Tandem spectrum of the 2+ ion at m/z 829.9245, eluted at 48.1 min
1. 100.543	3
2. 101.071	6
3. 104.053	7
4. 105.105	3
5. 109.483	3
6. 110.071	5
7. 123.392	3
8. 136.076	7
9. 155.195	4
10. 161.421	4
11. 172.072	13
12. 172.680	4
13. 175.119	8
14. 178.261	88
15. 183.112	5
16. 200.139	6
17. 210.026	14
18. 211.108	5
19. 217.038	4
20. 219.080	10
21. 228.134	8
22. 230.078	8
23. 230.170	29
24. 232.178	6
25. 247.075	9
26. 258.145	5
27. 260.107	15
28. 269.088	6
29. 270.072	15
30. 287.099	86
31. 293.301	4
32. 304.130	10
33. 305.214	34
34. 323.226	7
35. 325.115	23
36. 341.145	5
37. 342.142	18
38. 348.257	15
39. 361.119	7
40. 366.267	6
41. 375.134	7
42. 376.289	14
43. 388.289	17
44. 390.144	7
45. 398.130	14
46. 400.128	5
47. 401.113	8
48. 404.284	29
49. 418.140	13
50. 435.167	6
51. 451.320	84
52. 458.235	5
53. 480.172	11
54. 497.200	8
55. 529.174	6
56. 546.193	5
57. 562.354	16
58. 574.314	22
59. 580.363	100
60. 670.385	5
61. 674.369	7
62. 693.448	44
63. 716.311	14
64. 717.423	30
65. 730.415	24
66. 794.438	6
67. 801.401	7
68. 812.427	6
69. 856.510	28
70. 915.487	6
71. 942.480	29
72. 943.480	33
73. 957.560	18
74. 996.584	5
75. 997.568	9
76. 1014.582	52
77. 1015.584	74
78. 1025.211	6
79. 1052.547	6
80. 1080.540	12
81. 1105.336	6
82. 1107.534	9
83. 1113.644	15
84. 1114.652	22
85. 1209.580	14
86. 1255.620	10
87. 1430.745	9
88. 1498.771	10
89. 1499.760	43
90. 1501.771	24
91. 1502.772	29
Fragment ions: 580.363 [y2] | 287.099 [b3] | 451.320 [y1] | 1014.582 [y6] | 693.448 [y3] | 305.214 [cleaved tag] | 856.510 [y4] | 957.560 [y5] | 562.354 [y2-H2O] | 1113.644 [y7] | 270.072 [b3-NH3] | 172.072 [b2] | 418.140 [b4] | 401.113 [b4-NH3] | 375.134 [int(DMQ)] | 361.119 [int(NDM)] | 136.076 [imm. Y] | 390.144 [a4] | 104.053 [imm. M] | 101.071 [imm. Q] | 269.088 [b3-H2O] | 529.174 [b5-NH3] | 400.128 [b4-H2O] | 258.145 [int(VGT)] | 546.193 [b5]
Sequence: GNDMQVGTYIEK[TMTpro] [confident, 99%]
Modifications: a TMTpro tag on K12; Calculated monoisotopic mass: 1657.8306 Da; Precursor error: +2.3 ppm; Matched intensity: 39%; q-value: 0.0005; Taxon: Mus musculus; Precursor neutral mass: 1657.834 Da; Residues whose order the peaks leave open: G1-N2

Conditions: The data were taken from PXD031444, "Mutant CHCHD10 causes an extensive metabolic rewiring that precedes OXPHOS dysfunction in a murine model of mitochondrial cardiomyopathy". The biological material was derived from Mus musculus. The sample: material: heart. Proteolysis was carried out with trypsin. Fragmentation by HCD; spectra measured on Orbitrap Fusion Lumos.